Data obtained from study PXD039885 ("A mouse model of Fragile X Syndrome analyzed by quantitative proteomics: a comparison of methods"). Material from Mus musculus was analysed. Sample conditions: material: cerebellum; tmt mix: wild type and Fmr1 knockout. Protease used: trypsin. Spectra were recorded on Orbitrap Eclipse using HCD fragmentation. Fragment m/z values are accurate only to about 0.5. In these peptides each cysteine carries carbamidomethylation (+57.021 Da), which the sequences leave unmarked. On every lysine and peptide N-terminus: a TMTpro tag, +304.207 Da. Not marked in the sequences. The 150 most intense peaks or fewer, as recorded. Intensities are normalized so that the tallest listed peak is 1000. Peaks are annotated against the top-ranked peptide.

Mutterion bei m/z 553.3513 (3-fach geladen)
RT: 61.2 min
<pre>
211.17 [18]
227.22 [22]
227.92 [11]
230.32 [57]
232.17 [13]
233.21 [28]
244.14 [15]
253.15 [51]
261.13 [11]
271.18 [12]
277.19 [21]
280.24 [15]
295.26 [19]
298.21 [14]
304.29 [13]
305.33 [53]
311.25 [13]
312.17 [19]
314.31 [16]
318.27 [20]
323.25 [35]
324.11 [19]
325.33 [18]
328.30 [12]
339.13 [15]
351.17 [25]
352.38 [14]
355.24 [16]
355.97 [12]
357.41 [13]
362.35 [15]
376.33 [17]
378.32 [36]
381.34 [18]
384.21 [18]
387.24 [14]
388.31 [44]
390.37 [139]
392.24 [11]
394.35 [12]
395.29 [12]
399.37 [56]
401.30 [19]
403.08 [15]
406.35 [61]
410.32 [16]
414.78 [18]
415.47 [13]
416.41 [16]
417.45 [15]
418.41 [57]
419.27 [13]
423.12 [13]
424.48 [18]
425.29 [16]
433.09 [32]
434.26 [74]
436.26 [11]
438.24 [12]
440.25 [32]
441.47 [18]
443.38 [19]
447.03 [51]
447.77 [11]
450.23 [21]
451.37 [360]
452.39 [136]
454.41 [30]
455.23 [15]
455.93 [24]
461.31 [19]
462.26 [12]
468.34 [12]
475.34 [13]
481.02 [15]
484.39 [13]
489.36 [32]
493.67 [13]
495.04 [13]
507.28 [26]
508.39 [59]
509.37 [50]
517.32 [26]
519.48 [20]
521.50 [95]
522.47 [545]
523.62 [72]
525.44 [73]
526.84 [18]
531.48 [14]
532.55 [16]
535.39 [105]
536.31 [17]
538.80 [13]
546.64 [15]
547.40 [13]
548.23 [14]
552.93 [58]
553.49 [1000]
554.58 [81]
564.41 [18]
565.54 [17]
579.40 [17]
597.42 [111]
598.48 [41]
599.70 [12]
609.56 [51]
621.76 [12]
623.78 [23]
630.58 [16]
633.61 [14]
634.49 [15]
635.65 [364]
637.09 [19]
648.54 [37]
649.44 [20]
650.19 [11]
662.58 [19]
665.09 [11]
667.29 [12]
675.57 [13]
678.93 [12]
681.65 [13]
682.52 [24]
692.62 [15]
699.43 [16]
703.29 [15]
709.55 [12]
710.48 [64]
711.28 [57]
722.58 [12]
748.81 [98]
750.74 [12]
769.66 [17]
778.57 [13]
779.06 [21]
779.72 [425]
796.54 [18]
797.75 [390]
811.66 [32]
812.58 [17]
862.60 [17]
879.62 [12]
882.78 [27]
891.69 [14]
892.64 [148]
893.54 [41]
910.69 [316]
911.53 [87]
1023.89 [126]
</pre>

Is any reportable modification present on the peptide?
No, there is none to report.

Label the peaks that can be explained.
451.37 (y1) | 522.47 (y2) | 635.65 (y3) | 748.81 (y4) | 434.26 (b1) | 597.42 (b2) | 710.48 (b3) | 797.75 (b4) | 399.37 (b4^2) | 910.69 (b5) | 1023.89 (b6) | 390.37 (b4-H2O^2) | 892.64 (b5-H2O) | 447.03 (b5-H2O^2) | 406.35 (a1) | 452.39 (y1 M+1) | 523.62 (y2 M+1) | 598.48 (b2 M+1) | 893.54 (b5-H2O M+1) | 911.53 (b5 M+1)

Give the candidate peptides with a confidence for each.
* EYLSIIIAK, very strong, 99%

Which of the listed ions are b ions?
b1, b2, b3, b4, b5 and b6.

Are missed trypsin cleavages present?
Missed cleavages: none.

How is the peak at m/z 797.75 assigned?
The signal at m/z 797.75 corresponds to b4, namely the first 4 residues (EYLS), charge 1+.